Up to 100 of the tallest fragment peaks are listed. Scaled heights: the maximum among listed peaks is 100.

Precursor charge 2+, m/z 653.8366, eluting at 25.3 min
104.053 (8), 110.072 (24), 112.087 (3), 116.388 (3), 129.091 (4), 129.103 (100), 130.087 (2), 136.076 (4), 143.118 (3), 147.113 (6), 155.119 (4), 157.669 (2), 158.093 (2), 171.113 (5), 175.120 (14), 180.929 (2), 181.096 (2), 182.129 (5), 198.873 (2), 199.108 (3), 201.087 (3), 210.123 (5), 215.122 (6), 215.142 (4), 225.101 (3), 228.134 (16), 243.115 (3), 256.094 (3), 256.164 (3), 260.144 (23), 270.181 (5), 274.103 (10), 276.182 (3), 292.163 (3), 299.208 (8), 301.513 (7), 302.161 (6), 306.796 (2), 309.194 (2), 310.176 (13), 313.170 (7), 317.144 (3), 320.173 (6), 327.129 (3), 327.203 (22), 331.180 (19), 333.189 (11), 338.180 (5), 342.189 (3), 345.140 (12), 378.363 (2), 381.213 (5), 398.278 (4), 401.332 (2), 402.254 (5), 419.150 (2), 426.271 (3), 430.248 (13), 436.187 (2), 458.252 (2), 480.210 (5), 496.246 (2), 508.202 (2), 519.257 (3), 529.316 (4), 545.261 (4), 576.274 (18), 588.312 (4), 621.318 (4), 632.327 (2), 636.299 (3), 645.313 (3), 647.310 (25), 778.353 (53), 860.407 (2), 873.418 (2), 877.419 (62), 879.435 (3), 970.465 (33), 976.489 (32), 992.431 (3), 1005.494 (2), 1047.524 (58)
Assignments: 175.120 [y1 +R], 333.189 [y3 +GT], 519.257 [y5 +GE], 576.274 [y6 +G], 647.310 [y7 +A], 778.353 [y8 +M], 877.419 [y9 +V], 976.489 [y10 +V], 1047.524 [y11 +A], 588.312 [y12 2+ +K], 260.144 [b2 +MK], 331.180 [b3 +A], 430.248 [b4 +V], 529.316 [b5 +V], 158.093 [y1-NH3], 243.115 [b2-NH3], 313.170 [b3-H2O], 402.254 [a4], 143.118 [int AV-CO], 171.113 [int AV], 270.181 [int AVV], 299.208 [int KAV], 345.140 [int GEGT], 398.278 [int KAVV], 104.053 [Imm-M], 112.087 [Imm-R-NH3]
Peptide call: MKAVVMAGGEGTR
Confidence: 0.99
Modified residues: none | Formula: C53H95N17O17S2 | Theoretical neutral mass: 1305.6533 Da | Matched intensity: 51% | Measured neutral mass: 1305.659 Da | Order taken from the database: G9-E10, G11-T12

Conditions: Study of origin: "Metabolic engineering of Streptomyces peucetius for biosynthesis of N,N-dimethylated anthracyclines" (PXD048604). The specimen is from Streptomyces peucetius subsp. caesius. Peptides were generated by digestion with trypsin. These are HCD spectra acquired on Q Exactive HF.